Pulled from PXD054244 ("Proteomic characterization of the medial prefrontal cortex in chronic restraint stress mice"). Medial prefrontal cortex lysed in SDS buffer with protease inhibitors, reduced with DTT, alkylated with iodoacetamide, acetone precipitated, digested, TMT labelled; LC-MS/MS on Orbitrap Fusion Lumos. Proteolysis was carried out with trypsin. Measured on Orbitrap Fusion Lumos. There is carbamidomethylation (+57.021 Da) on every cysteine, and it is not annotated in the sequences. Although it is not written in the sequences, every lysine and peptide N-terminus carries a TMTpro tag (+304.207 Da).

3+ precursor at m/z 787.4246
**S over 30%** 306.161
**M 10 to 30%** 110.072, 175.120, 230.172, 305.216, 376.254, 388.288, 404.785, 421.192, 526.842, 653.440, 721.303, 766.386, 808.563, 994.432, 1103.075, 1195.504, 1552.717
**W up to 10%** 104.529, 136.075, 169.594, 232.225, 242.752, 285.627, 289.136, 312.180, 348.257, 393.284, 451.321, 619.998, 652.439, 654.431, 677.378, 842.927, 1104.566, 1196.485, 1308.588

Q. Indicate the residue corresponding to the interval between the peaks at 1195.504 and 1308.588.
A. gap=113.084; residue=leucine or isoleucine (L/I); residue mass=113.084

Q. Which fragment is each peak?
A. y1 = 175.120, y2-NH3 = 289.136, whole tag = 305.216, y2 = 306.161, a1 = 348.257, b1 = 376.254, b2++ = 404.785, y3 = 421.192, b4++ = 526.842, y6 = 721.303, b2 = 808.563, y9 = 994.432, y11 = 1195.504, y12 = 1308.588, y14 = 1552.717

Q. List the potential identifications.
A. AKPFLSNSSVGQDDMR
Probability: 99%

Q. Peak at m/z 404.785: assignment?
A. m/z 404.785 is labelled b2++, which refers to the first 2 residues (AK), charge 2+.

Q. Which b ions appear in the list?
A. b1, b2 and b4.

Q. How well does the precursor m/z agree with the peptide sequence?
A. Theory gives m/z 787.4223; the error is then +2.9 ppm.